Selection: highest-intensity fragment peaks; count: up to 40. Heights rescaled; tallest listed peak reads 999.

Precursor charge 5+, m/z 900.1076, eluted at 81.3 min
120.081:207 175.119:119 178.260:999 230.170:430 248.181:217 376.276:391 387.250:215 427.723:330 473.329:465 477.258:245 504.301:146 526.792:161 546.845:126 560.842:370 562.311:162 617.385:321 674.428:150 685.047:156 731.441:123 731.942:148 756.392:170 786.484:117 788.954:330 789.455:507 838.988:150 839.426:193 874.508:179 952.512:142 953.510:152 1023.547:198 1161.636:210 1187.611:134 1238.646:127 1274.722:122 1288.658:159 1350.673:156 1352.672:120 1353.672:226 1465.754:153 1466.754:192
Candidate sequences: {"(+229.16)-VDHVQMIVLDEADK(+229.16)LLSQDFVQIMEDIILTLPK(+229.16)": "60%"}
Peak annotations:
120.081 207 Imm-F
175.119 119 ?
178.260 999 ?
230.170 430 whole tag
248.181 217 ?
376.276 391 y1
387.250 215 ?
427.723 330 ?
473.329 465 y2
477.258 245 ?
504.301 146 ?
526.792 161 b7(2+)
546.845 126 ?
560.842 370 ?
562.311 162 ?
617.385 321 ?
674.428 150 ?
685.047 156 ?
731.441 123 ?
731.942 148 ?
756.392 170 ?
786.484 117 ?
788.954 330 ?
789.455 507 ?
838.988 150 ?
839.426 193 b13-17(2+)
874.508 179 ?
952.512 142 ?
953.510 152 ?
1023.547 198 ?
1161.636 210 ?
1187.611 134 ?
1238.646 127 ?
1274.722 122 ?
1288.658 159 ?
1350.673 156 ?
1352.672 120 ?
1353.672 226 ?
1465.754 153 ?
1466.754 192 ?

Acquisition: Species: Cricetulus griseus. Proteins were cut into peptides with trypsin. MS2 spectra: HCD, acquired on Orbitrap Fusion Lumos.